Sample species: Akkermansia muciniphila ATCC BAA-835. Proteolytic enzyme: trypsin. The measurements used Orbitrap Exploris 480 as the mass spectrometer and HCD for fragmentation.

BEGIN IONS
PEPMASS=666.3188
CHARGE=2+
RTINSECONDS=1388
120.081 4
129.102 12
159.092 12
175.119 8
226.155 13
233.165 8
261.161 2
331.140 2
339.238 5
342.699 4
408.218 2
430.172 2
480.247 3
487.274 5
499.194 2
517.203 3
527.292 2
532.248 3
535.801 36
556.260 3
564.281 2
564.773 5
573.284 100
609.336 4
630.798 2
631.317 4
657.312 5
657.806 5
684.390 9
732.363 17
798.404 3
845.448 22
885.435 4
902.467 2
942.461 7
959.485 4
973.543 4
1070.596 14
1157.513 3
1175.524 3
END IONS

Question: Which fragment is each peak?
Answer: 175.12 (y1), 684.39 (y6), 342.70 (y6^2), 408.22 (y7^2), 902.47 (y8), 959.49 (y9), 480.25 (y9^2), 573.28 (y10^2), 630.80 (y11^2), 430.17 (b4), 517.20 (b5), 1157.51 (b11), 798.40 (y7-NH3), 885.44 (y8-NH3), 942.46 (y9-NH3), 564.28 (y10-H2O^2), 564.77 (y10-NH3^2), 499.19 (b5-H2O), 657.31 (prec-H2O^2), 657.81 (prec-NH3^2), 331.14 (int WGS), 159.09 (imm W)

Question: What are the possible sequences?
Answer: ADWGSMPANARR
Conf.: very strong, 99%

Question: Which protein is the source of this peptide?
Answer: Uncharacterized protein (Amuc_1656, B2UM31), residues 76 to 87.

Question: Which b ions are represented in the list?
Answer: b4, b5 and b11.